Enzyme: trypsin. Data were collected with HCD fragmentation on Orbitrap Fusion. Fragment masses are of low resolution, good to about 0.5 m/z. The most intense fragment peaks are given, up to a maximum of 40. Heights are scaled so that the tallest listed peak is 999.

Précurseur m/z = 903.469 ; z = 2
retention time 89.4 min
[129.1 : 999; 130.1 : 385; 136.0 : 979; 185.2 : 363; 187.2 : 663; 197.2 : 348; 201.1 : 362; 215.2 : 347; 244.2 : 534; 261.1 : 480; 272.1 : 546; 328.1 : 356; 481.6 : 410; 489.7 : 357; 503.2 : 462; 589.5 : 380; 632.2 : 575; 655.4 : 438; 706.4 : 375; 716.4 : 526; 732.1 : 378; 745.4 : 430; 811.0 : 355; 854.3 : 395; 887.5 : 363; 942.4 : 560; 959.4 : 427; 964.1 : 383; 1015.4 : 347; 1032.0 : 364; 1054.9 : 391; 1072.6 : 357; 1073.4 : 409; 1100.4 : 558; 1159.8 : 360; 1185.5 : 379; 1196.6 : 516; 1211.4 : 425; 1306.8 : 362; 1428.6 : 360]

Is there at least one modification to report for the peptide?
Negative.

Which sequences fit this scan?
  LTYDQINNVIEELNK 99%

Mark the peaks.
y1-H2O	129.1
imm Y	136.0
a2	187.2
b2-H2O	197.2
b2	215.2
y2	261.1
y4	503.2
y5	632.2
y6	745.4
y9	1072.6
y10	1185.5
y12	1428.6

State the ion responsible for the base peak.
m/z 129.1 corresponds to y1-H2O, i.e. the last residue (K), charge 1+ after loss of water.